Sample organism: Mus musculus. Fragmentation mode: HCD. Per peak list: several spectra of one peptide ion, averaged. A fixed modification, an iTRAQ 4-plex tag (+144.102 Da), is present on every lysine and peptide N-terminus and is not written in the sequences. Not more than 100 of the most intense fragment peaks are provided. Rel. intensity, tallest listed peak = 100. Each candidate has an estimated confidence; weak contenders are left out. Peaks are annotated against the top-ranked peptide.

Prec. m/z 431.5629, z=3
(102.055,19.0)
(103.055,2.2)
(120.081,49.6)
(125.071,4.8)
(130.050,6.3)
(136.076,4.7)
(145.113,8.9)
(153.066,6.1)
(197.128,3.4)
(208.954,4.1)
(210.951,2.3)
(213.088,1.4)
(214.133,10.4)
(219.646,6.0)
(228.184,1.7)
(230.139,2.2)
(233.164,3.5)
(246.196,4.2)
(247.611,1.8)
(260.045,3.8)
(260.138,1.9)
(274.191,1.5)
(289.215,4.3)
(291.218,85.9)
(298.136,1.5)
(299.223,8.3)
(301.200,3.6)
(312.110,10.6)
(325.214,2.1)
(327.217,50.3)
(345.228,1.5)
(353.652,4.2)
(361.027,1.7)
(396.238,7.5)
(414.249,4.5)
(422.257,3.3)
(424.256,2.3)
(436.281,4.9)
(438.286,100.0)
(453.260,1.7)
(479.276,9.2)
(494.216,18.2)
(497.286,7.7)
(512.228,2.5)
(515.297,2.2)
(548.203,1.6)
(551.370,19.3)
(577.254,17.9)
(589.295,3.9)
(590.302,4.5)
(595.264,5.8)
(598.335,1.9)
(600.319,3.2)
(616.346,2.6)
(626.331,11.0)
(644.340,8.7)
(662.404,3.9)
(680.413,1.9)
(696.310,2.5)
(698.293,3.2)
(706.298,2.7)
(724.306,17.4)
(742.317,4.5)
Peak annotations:
m/z 102.055: immonium E
m/z 120.081: immonium F
m/z 145.113: cleaved tag
m/z 219.646: y2++
m/z 274.191: y1-NH3
m/z 291.218: y1
m/z 312.110: b1
m/z 327.217: b2-H3PO4
m/z 414.249: b3-H3PO4
m/z 438.286: y2
m/z 494.216: b3-H2O
m/z 512.228: b3
m/z 515.297: b4-H3PO4
m/z 551.370: y3
m/z 595.264: b4-H2O
m/z 644.340: b5-H3PO4
m/z 662.404: y4-H2O
m/z 680.413: y4
m/z 724.306: b5-H2O
m/z 742.317: b5
Possible sequences:
1. S[Phospho]LSTEIFK, 50%
2. S[Phospho]LSTELFK, 50%